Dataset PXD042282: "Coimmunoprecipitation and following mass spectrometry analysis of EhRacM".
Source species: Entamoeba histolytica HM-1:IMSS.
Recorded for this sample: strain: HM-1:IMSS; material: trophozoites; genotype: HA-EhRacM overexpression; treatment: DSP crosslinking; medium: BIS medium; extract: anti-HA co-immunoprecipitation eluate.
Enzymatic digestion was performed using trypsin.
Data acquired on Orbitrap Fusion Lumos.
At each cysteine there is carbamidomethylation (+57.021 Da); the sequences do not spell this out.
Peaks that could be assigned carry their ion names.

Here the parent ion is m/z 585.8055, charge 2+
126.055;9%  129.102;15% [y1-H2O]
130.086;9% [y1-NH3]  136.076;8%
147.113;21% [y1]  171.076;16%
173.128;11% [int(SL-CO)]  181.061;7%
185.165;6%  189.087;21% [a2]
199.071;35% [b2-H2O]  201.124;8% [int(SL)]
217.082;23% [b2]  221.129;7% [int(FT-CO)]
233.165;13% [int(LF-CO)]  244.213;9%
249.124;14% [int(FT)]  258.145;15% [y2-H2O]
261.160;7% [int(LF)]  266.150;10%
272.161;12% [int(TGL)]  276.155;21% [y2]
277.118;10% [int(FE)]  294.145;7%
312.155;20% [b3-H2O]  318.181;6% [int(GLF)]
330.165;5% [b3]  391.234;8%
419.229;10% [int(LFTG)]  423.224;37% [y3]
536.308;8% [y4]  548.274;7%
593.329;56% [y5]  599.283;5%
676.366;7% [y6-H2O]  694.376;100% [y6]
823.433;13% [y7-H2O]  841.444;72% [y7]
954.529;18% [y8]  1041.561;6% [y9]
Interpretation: ESLFTGLFEK
Estimated confidence: very strong, 99%
Modified residues: none | Formula: C55H83N11O17 | Calculated mass: 1169.5968 Da | Backbone bonds with an ion: 9 of 9 | Measured neutral mass: 1169.596 Da